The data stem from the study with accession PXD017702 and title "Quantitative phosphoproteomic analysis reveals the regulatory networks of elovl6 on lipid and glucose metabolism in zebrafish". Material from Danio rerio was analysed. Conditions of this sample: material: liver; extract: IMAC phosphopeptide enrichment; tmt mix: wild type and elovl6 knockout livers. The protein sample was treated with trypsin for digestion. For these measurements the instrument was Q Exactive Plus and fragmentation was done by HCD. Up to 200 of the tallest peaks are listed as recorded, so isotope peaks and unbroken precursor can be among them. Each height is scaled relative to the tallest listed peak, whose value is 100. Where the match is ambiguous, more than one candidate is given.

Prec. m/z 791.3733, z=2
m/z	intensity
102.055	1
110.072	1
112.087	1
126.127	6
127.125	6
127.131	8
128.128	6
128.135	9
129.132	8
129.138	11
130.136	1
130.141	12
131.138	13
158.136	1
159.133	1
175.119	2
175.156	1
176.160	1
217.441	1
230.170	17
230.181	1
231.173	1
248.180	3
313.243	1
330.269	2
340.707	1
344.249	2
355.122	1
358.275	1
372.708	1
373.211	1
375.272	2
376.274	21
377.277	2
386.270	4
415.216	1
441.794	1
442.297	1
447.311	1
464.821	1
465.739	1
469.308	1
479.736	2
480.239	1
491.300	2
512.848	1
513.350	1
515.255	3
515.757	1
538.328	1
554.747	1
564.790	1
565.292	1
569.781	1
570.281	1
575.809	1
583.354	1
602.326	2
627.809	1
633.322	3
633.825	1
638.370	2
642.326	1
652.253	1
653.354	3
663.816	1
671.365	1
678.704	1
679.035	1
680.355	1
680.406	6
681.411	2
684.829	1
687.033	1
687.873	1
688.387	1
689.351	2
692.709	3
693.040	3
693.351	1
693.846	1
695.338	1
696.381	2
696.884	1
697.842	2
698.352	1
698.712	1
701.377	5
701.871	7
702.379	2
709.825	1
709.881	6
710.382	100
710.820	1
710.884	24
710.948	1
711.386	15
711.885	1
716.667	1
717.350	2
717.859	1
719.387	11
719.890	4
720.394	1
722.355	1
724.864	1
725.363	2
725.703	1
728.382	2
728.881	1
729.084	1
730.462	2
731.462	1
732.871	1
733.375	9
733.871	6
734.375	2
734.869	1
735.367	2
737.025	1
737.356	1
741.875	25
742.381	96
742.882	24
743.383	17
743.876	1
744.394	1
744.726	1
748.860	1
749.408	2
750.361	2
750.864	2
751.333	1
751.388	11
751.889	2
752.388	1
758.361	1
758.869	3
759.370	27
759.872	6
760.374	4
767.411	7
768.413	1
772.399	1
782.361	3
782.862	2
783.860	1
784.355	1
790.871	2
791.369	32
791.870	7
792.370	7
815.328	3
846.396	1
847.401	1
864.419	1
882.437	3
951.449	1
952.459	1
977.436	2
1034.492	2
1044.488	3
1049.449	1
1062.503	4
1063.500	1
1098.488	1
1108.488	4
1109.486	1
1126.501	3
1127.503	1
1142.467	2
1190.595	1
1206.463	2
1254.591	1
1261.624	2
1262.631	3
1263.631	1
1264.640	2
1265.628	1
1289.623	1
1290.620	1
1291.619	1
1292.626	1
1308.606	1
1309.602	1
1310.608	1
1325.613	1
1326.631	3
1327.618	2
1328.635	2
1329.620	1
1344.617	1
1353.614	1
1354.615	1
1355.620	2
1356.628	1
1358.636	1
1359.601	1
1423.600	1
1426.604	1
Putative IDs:
#1 [+229.1629]-RM[+15.9949]S[+79.9663]DEFDK[+229.1629], 99%
Mods: a TMT 6/10/11-plex tag on the N-terminus, oxidation on M2, phosphorylation on S3 and a TMT 6/10/11-plex tag on K8 | Formula: C58[13C]8H107N14[15N]2O24PS | Intensity explained: 49% | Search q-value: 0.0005 | Protein match: BCL2 associated agonist of cell death b isoform X1 (badb, A0AC58G053) | Protein's organism: Danio rerio | Precursor neutral mass: 1580.732 Da | Order taken from the database: M2-S3
Annotation: 742.381 is precursor-H3PO4++, 791.369 is precursor++, 759.370 is precursor-CH4SO++, 742.882 is precursor-H3PO4++ iso1, 376.274 is y1, 230.170 is cleaved tag, 743.383 is precursor-H3PO4++ iso2, 131.138 is reporter, 130.141 is reporter, 129.138 is reporter, 128.135 is reporter, 129.132 is reporter, 127.131 is reporter, 791.870 is precursor++ iso1, 767.411 is y4, 792.370 is precursor++ iso2, 128.128 is reporter, 759.872 is precursor-CH4SO++ iso1, 127.125 is reporter, 126.127 is reporter, 760.374 is precursor-CH4SO++ iso2, 386.270 is b1, 1108.488 is b7-H3PO4, 882.437 is y5, 782.361 is precursor-H2O++, 815.328 is b4, 377.277 is y1 iso1, 491.300 is y2, 602.326 is b3-H3PO4, 638.370 is y3, 1206.463 is b7, 1142.467 is b7-CH4SO, 782.862 is precursor-H2O++ iso1, 717.350 is b4-H3PO4, 768.413 is y4 iso1, 358.275 is a1, 1098.488 is y7-H3PO4, 1109.486 is b7-H3PO4 iso1, 751.333 is b4-CH4SO, 469.308 is b2-CH4SO, 554.747 is b7-H3PO4++, 951.449 is y6-H3PO4, 231.173 is cleaved tag iso1, 952.459 is y6-H3PO4 iso1, 864.419 is y5-H2O, 130.136 is reporter, 102.055 is imm E, 846.396 is b5-H3PO4, 112.087 is imm R-NH3